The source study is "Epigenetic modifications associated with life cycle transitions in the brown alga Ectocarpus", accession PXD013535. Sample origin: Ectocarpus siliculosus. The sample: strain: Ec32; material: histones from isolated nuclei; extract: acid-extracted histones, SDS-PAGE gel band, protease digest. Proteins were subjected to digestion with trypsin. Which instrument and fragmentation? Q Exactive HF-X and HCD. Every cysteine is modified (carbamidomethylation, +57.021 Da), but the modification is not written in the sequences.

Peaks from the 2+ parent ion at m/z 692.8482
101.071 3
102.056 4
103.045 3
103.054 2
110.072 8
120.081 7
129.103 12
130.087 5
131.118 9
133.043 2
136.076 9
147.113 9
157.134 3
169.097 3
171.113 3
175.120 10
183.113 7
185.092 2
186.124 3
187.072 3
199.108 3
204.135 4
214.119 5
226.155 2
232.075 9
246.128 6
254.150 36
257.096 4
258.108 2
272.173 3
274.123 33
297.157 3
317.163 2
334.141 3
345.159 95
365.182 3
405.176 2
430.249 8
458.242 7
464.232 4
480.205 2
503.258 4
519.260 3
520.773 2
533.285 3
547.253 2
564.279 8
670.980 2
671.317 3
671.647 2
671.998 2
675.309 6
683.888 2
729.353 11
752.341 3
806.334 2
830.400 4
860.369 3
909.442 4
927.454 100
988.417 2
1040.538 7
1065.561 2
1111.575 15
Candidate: ICALPTPEAQER [99%]
Elemental formula: C58H97N17O20S
Explained intensity: 64%
Bonds covered: 7 of 11
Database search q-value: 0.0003
Measured neutral mass: 1383.682 Da
Stretches of unproven order: I1-C2, P7-E8, A9-E11
Fragment assignments:
101.07 immonium Q
102.06 immonium E
133.04 immonium C(cam)
171.11 internal-PT-CO
175.12 y(1)
199.11 internal-PT
232.08 internal-CA
246.13 a(2)
258.11 internal-QE
274.12 b(2)
317.16 a(3)
345.16 b(3)
365.18 y(6)++
430.25 a(4)
458.24 b(4)
464.23 y(8)++
503.26 y(4)
520.77 y(9)++
729.35 y(6)
830.40 y(7)
909.44 y(8)-H2O
927.45 y(8)
1040.54 y(9)
1111.58 y(10)